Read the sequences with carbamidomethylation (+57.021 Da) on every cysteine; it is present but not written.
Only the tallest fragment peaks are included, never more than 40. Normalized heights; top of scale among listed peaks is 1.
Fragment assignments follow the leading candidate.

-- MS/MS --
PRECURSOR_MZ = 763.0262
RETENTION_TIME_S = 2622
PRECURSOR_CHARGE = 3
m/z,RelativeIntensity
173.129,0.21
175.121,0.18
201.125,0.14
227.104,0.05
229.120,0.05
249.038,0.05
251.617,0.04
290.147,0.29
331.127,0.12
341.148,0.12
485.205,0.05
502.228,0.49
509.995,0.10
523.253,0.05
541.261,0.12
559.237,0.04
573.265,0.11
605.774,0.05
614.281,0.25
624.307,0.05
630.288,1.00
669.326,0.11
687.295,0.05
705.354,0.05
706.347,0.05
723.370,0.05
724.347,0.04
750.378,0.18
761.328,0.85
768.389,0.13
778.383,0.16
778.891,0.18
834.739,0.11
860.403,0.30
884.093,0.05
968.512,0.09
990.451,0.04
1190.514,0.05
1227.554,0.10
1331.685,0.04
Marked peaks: 173.129 [a2+]; 175.121 [y1+]; 201.125 [b2+]; 227.104 [internal-PE]; 229.120 [internal-VE]; 251.617 [y4++]; 290.147 [y2+]; 331.127 [internal-ESN]; 341.148 [internal-PEN]; 485.205 [y4-NH3+]; 502.228 [y4+]; 523.253 [b5-H2O+]; 541.261 [b5+]; 573.265 [y5+]; 624.307 [b6-H2O+]; 630.288 [y6+]; 669.326 [internal-PENTVQ]; 723.370 [b7-H2O+]; 724.347 [b7-NH3+]; 761.328 [y7+]; 860.403 [y8+]; 968.512 [b9+]; 1190.514 [y11+]
Proposed peptides:
* SLPENTVQVESNEVMGAPDDR | very strong
PTMs: none
Precursor error: +5.8 ppm
Intensity explained: 74%
From protein: Leucine-rich repeat flightless-interacting protein 1 (LRRFIP1, Q32MZ4)
Location: 380-400
Organism: Homo sapiens
Residues the ladder does not order: S1-L2, P3-N5, T6-V9, S11-E13, P18-D19

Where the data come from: Sample organism: Homo sapiens. Ions fragmented via HCD.